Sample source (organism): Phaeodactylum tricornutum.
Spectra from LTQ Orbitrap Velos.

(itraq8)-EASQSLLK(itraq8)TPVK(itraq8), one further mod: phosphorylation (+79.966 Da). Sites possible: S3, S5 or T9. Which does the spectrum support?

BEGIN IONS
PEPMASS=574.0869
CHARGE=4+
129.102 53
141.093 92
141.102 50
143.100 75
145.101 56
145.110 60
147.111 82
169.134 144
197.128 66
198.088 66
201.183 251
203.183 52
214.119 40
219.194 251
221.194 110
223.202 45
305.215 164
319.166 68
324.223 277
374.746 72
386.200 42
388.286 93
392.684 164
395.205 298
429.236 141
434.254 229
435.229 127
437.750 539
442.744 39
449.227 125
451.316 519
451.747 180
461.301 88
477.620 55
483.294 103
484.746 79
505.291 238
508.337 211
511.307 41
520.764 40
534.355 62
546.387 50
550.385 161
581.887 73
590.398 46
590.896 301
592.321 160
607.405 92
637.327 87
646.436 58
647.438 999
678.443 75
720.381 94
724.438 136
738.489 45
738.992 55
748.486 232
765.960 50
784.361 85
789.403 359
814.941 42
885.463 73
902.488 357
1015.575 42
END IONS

Site: S5. Peptide: (itraq8)-EASQS(ph)LLK(itraq8)TPVK(itraq8). A modification at S5 accounts for b3+ at 592.321 and b4+ at 720.381, whereas one at S3 does not. ion(s): y4++ at 374.746, y5++ at 590.896 and y4+ at 748.486 | fits: S5 | does not fit: T9.

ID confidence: 0.99
Interpreted peaks: 451.316 (y1+), 550.385 (y2+), 647.438 (y3+), 324.223 (y3++), 748.486 (y4+), 374.746 (y4++), 590.896 (y5++), 434.254 (b1+), 505.291 (b2+), 592.321 (b3+), 720.381 (b4+), 581.887 (y5-H2O++), 738.489 (y8-H3PO4++), 789.403 (b5-H3PO4+), 902.488 (b6-H3PO4+), 1015.575 (b7-H3PO4+), 724.438 (b8-H3PO4++), 814.941 (b9-H2O++), 169.134 (int(PV-CO)), 197.128 (int(PV)), 534.355 (int(K(itraq8)T)), 546.387 (int(LK(itraq8))), 305.215 (whole tag), 738.992 (y8-H3PO4++ M+1)